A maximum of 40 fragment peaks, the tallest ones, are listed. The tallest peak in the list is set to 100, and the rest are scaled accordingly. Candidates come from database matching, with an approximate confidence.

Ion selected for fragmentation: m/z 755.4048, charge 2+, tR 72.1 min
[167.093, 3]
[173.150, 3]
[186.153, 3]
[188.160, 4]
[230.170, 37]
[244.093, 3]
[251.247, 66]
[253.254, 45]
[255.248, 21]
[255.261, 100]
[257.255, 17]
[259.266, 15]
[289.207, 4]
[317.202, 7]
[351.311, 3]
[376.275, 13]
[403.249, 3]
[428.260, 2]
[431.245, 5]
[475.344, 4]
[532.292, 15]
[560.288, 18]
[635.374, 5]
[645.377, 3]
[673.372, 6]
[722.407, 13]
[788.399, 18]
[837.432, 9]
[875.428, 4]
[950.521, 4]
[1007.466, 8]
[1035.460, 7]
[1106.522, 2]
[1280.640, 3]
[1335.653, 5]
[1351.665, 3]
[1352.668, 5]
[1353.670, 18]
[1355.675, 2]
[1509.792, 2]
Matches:
- (+229.16)-SNEIDSC(+57.02)VK(+229.16) (very high, 99%)
Chemical formula: C57[13C]8H110N14[15N]2O22S | Theoretical neutral mass: 1508.7910 Da | Error: +2.7 ppm | Matched intensity: 37% | Backbone bonds with an ion: 8 of 8 | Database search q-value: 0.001
Peaks accounted for: 230.170 (whole tag) | 289.207 (a_1) | 317.202 (b_1) | 376.275 (y_1) | 403.249 (a_2) | 431.245 (b_2) | 475.344 (y_2) | 532.292 (a_3) | 560.288 (b_3) | 635.374 (y_3) | 645.377 (a_4) | 673.372 (b_4) | 722.407 (y_4) | 788.399 (b_5) | 837.432 (y_5) | 875.428 (b_6) | 950.521 (y_6) | 1007.466 (a_7) | 1035.460 (b_7) | 1509.792 (prec)

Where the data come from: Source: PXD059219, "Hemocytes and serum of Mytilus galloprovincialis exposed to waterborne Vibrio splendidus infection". Derived from Mytilus galloprovincialis. Experimental condition: run type: fraction series; material: hemocytes; tmt mix: 5 control and 5 Vibrio splendidus infected pools; fraction: high pH fraction 3. The proteins had been digested by trypsin. The experiment used LTQ Orbitrap Elite as its mass spectrometer.